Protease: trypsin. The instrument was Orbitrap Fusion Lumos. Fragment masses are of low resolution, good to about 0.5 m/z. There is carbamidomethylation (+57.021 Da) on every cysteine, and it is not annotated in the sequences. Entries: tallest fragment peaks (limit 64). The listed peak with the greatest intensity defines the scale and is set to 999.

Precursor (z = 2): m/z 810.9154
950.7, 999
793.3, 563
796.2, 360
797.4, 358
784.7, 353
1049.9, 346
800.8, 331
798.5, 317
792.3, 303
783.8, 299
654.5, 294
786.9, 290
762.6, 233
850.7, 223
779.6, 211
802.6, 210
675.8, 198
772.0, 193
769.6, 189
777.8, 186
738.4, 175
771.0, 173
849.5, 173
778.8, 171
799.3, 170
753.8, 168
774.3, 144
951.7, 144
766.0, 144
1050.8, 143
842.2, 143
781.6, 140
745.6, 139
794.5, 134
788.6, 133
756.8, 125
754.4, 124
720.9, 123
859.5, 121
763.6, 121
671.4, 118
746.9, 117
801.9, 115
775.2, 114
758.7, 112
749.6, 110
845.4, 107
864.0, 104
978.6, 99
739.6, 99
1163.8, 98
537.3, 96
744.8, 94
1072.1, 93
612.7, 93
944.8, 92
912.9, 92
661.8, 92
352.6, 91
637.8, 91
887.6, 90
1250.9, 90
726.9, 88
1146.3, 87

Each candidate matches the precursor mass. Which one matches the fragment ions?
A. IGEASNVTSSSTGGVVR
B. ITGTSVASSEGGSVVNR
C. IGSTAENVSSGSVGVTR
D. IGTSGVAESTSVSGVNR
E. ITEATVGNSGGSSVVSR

A.

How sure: 0.99
Explained peaks:
m/z 654.5: b7-NH3+
m/z 661.8: y14++
m/z 671.4: b7+
m/z 675.8: y7+
m/z 745.6: y8-NH3+ or y16-H2O++
m/z 762.6: y8+
m/z 763.6: y8+ 13C
m/z 849.5: y9+
m/z 859.5: b9+
m/z 950.7: y10+
m/z 951.7: y10+ 13C
m/z 1049.9: y11+
m/z 1050.8: y11+ 13C
m/z 1163.8: y12+
m/z 1250.9: y13+